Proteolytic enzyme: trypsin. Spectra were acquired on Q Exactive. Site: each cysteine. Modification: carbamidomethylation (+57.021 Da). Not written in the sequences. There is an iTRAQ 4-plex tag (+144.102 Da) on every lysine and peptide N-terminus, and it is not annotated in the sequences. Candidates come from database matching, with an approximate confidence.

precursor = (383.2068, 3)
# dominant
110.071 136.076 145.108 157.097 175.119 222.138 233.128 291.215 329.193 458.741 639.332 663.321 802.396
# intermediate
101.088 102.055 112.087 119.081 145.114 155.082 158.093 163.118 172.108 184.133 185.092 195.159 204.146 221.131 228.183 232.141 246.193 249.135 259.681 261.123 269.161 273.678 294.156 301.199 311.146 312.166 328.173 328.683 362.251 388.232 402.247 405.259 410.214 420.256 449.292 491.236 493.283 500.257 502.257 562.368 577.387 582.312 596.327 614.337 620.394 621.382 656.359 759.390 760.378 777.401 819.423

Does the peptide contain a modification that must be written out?
None to report.

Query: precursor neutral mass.
The neutral mass is 1146.599 Da, from (m/z − 1.00728) × 3.

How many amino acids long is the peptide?
10 residues in total.

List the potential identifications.
1. SPYGGGRPGR	near certain, 99%

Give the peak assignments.
y1 175.119
y7 656.359
y7++ 328.683
b1 232.141
b2 329.193
b6 663.321
b7 819.423
b7++ 410.214
b8++ 458.741
y1-NH3 158.093
y3-NH3 312.166
y6-NH3 582.312
y7-NH3 639.332
b7-NH3 802.396
a1 204.146
a2 301.199
int GGGR 328.173
imm. R-NH3 112.087
imm. Y 136.076
cleaved tag 145.108

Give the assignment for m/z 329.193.
m/z 329.193 is identified as b2, representing the first 2 residues (SP), charge 1+.

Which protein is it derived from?
Small ribosomal subunit protein uS4 (Rps9, Q6ZWN5), residues 163 to 172.

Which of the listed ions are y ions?
y1 and y7.

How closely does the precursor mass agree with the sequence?
The error is -2.6 ppm, given a calculated m/z of 383.2078.